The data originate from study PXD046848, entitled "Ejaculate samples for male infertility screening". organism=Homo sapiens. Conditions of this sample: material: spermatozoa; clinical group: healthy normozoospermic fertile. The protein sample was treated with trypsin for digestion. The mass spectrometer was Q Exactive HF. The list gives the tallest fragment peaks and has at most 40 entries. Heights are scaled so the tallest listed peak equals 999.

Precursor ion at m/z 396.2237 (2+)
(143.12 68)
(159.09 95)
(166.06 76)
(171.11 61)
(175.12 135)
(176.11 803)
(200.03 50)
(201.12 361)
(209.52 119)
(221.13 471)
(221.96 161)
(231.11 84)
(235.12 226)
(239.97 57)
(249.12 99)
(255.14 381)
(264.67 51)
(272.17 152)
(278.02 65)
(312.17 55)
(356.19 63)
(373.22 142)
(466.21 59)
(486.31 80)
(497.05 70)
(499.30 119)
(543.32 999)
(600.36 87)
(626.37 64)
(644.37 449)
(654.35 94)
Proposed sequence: FTGLTPR (confidence 99%)
Modifications: none
Formula: C36H58N10O10
Theoretical neutral mass: 790.4337 Da
Precursor mass error: -1.1 ppm
Share of listed intensity explained: 56%
Precursor neutral mass: 790.433 Da
Stretches of unproven order: none
Fragment annotation: 143.12 (GL-CO internal) | 171.11 (GL internal) | 175.12 (y1) | 221.13 (a2) | 231.11 (b2-H2O) | 249.12 (b2) | 255.14 (y2-NH3) | 272.17 (y2) | 356.19 (y3-NH3) | 373.22 (y3) | 486.31 (y4) | 543.32 (y5) | 626.37 (y6-H2O) | 644.37 (y6)